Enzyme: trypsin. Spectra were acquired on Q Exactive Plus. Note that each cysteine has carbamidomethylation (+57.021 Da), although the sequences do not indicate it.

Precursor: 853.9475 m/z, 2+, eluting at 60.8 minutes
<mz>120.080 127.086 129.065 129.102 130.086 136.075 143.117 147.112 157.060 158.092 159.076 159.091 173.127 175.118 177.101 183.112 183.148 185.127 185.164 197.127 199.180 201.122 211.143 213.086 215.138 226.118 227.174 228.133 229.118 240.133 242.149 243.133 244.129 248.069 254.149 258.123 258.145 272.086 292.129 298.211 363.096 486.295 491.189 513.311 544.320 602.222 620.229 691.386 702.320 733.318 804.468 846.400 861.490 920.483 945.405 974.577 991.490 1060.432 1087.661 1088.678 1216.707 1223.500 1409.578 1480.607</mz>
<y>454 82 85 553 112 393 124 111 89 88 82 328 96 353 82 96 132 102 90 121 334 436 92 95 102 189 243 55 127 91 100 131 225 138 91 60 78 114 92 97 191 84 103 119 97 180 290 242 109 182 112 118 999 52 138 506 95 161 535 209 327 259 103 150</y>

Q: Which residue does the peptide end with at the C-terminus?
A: Arginine, i.e. R.

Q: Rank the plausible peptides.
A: SCDKELLGLFAANIR
Reliability: secure

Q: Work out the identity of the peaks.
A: 861.49 -> y8+, 1087.66 -> y10+, 974.58 -> y9+, 120.08 -> imm(F), 175.12 -> y1+, 199.18 -> LL-CO internal, 1216.71 -> y11+, 620.23 -> b5+, 227.17 -> LL internal, 691.39 -> y6+, 244.13 -> DK internal, 363.10 -> b3+, 733.32 -> b6+, 602.22 -> b5-H2O+, 248.07 -> b2+, 243.13 -> EL internal, 846.40 -> b7+, 804.47 -> y7+, 491.19 -> b4+, 215.14 -> EL-CO internal, 544.32 -> y5+, 240.13 -> KE-H2O internal, 158.09 -> y1-NH3+, 258.15 -> KE internal, 228.13 -> NI internal